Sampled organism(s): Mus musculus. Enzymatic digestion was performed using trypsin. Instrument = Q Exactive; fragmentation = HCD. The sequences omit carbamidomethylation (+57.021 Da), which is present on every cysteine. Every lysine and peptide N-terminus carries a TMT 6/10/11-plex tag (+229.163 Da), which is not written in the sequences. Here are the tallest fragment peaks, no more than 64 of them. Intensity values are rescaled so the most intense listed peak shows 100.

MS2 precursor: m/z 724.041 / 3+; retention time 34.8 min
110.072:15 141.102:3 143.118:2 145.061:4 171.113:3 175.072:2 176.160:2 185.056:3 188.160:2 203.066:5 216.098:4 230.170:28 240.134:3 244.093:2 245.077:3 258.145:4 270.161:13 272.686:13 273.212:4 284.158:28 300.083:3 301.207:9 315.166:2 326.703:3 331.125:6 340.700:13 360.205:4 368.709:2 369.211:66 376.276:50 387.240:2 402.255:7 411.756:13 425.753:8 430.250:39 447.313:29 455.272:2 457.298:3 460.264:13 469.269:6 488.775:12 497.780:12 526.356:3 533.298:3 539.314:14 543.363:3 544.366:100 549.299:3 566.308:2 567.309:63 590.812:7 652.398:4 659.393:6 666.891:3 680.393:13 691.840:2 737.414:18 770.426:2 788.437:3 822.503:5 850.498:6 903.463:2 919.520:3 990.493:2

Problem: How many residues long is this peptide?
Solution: 17 residues long.

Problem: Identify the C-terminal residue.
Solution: Lysine, i.e. K.

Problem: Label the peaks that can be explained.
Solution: [(376.276, "y1 +K"), (447.313, "y2 +A"), (544.366, "y3 +P"), (272.686, "y3++"), (659.393, "y4 +D"), (788.437, "y5 +E"), (903.463, "y6 +D"), (990.493, "y7 +S"), (301.207, "b1 +A"), (430.250, "b2 +E"), (567.309, "b3 +H"), (284.158, "b3++"), (680.393, "b4 +L"), (340.700, "b4++"), (737.414, "b5 +G"), (369.211, "b5++"), (850.498, "b6 +L"), (425.753, "b6++"), (469.269, "b7++ +S"), (497.780, "b8++ +G"), (533.298, "b9++ +A"), (590.812, "b10++ +D"), (691.840, "b12++ +SD"), (526.356, "y3-H2O"), (770.426, "y5-H2O"), (549.299, "b3-H2O"), (360.205, "b5-H2O++"), (919.520, "b7-H2O"), (460.264, "b7-H2O++"), (488.775, "b8-H2O++"), (273.212, "a1"), (402.255, "a2"), (539.314, "a3"), (652.398, "a4"), (822.503, "a6"), (143.118, "internal LG-CO"), (145.061, "internal SG"), (171.113, "internal LG"), (175.072, "internal DS-CO"), (185.056, "internal DS-H2O"), (203.066, "internal DS"), (216.098, "internal SGA"), (240.134, "internal GLS-H2O"), (244.093, "internal GAD"), (245.077, "internal DE"), (258.145, "internal GLS"), (315.166, "internal GLSG"), (331.125, "internal SGAD"), (110.072, "immonium H"), (230.170, "intact tag")]

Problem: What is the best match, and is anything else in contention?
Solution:
* AEHLGLSGADSDEDPAK - 99%